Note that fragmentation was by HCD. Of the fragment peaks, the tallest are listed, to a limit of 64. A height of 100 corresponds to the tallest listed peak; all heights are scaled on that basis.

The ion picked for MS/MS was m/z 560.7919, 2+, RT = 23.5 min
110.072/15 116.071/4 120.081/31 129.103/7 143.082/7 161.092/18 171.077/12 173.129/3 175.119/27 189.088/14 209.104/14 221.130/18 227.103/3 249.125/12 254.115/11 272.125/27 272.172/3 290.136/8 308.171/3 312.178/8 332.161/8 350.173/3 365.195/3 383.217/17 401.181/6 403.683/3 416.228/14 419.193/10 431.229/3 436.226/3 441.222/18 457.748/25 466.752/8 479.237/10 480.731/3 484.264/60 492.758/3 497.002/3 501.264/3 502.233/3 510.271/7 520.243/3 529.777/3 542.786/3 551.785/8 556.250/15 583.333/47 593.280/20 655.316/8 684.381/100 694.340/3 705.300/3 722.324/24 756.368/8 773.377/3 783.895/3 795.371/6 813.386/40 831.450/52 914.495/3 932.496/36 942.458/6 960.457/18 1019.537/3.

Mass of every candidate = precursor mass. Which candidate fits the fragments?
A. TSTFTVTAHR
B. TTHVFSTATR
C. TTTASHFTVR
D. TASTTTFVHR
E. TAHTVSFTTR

Result: A, TSTFTVTAHR.

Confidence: very strong
Interpreted peaks: y_1 175.119; y_2 312.178; y_3 383.217; y_4 484.264; y_5 583.333; y_6 684.381; y_7 831.450; y_7^2+ 416.228; y_8 932.496; y_8^2+ 466.752; y_9 1019.537; y_9^2+ 510.271; b_2 189.088; b_3 290.136; y_8-H2O 914.495; y_8-H2O^2+ 457.748; y_9-H2O^2+ 501.264; b_2-H2O 171.077; b_3-H2O 272.125; b_4-H2O 419.193; b_5-H2O 520.243; a_2 161.092; p-H2O^2+ 551.785; int(AH) 209.104; int(TF-CO) 221.130; int(TF) 249.125; int(TFT-H2O) 332.161; int(TFT) 350.173; immonium H 110.072; immonium F 120.081